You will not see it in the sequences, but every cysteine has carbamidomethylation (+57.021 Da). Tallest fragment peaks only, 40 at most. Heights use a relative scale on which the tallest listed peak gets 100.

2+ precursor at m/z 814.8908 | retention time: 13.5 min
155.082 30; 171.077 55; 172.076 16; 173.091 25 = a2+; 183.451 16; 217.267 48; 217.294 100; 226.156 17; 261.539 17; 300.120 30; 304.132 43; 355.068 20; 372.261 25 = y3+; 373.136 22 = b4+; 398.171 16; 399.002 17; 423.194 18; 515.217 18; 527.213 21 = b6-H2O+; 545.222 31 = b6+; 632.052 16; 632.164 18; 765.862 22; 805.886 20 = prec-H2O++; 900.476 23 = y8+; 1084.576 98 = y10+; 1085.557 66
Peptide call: AEDGATPSPSNETPKK (good, 90%)
Mods: none; Molecular formula: C67H109N19O28; Monoisotopic mass: 1627.7689 Da; Mass error: -1.2 ppm; Cleavages seen: 4 of 15; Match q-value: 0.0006; Neutral mass: 1627.767 Da; Residues whose order the peaks leave open: A1-G4, A5-T6, P7-S8, P9-T13, P14-K16

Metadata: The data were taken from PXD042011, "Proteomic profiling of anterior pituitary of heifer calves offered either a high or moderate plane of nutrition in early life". Biological source: Bos taurus. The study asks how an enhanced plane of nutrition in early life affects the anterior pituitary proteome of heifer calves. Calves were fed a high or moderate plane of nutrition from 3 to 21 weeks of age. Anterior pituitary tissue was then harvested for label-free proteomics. Recorded for this sample: material: anterior pituitary; time: 21 weeks of age. enzyme=trypsin. Data were collected with HCD fragmentation on Q Exactive HF.